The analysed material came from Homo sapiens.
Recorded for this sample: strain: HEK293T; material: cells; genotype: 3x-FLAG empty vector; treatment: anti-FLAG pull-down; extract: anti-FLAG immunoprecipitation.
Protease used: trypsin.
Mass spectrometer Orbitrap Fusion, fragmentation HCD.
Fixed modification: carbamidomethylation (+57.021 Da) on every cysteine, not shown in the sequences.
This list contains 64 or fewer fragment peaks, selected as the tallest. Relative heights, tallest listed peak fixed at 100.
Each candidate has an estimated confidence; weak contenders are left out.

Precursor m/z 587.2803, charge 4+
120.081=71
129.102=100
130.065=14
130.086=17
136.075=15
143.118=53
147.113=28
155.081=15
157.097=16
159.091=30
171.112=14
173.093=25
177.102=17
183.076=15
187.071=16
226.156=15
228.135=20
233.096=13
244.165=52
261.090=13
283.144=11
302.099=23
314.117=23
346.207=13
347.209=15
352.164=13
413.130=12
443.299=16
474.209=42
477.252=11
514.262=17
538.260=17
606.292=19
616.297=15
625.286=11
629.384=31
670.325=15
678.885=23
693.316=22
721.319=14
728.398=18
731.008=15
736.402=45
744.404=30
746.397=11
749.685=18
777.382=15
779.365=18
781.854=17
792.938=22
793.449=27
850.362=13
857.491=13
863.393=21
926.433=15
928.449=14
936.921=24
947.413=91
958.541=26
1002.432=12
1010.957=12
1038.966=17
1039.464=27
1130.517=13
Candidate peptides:
* VGLGFFYKDEDKPEDEMAQK (near certain)
Modified residues: none
Elemental formula: C105H156N24O35S
Theoretical neutral mass: 2345.0886 Da
Explained intensity: 52%
Bonds covered: 15 of 19
Species: Homo sapiens
Precursor neutral mass: 2345.092 Da
Order not shown by the fragments: G4-F5, K8-D9, E10-D11, A18-Q19
Fragment assignments: 120.081 = immonium F, 129.102 = a2, 130.086 = y1-NH3, 136.075 = immonium Y, 143.118 = GL-CO internal, 147.113 = y1, 157.097 = b2, 171.112 = GL internal, 226.156 = KP internal, 228.135 = GLG internal, 233.096 = EM-CO internal, 261.090 = EM internal, 346.207 = y3, 352.164 = GFF internal, 474.209 = y8²⁺, 477.252 = y4, 514.262 = b9²⁺, 538.260 = y9²⁺, 606.292 = y5, 721.319 = y6, 749.685 = y19³⁺, 781.854 = y13²⁺, 850.362 = y7, 863.393 = y14²⁺, 926.433 = b16-H2O²⁺, 936.921 = y15²⁺, 947.413 = y8, 1038.966 = y17²⁺, 1039.464 = y17²⁺ M+1